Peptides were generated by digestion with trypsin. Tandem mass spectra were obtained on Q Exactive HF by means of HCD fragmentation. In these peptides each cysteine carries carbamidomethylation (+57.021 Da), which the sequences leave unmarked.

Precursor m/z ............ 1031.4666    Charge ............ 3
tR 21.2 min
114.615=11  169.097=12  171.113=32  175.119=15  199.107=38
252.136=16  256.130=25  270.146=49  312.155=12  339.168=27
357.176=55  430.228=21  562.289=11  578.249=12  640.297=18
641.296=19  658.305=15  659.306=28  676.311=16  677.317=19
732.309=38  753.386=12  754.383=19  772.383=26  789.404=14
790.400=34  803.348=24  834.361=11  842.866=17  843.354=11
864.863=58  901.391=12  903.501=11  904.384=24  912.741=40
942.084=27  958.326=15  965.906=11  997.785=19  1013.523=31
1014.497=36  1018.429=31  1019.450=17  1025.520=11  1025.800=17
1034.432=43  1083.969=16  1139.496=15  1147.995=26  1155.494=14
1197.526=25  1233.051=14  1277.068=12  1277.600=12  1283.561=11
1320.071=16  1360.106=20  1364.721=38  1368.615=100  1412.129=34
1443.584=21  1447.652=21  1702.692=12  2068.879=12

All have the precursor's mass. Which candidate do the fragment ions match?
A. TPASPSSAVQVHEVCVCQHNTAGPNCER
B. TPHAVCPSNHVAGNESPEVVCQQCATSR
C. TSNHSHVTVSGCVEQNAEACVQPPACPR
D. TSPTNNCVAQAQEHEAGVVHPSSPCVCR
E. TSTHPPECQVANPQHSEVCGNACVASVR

A (TPASPSSAVQVHEVCVCQHNTAGPNCER).

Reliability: almost certain
Peaks accounted for: 169.097 is int. PA, 171.113 is a2, 175.119 is y1, 199.107 is b2, 252.136 is b3-H2O, 256.130 is int. PAS, 270.146 is b3, 339.168 is b4-H2O, 357.176 is b4, 578.249 is y10++, 732.309 is y6, 803.348 is y7, 901.391 is y15++, 904.384 is y8, 965.906 is y16++, 997.785 is y27+++, 1018.429 is y9, 1025.520 is b11, 1025.800 is precursor-NH3+++, 1034.432 is y17++, 1083.969 is y18++, 1139.496 is y19-NH3++, 1147.995 is y19++, 1155.494 is y10, 1197.526 is y20++, 1233.051 is y21++, 1283.561 is y11, 1320.071 is y23++, 1360.106 is y24-NH3++, 1368.615 is y24++, 1412.129 is y25++, 1443.584 is y12, 1447.652 is y26++, 1702.692 is y14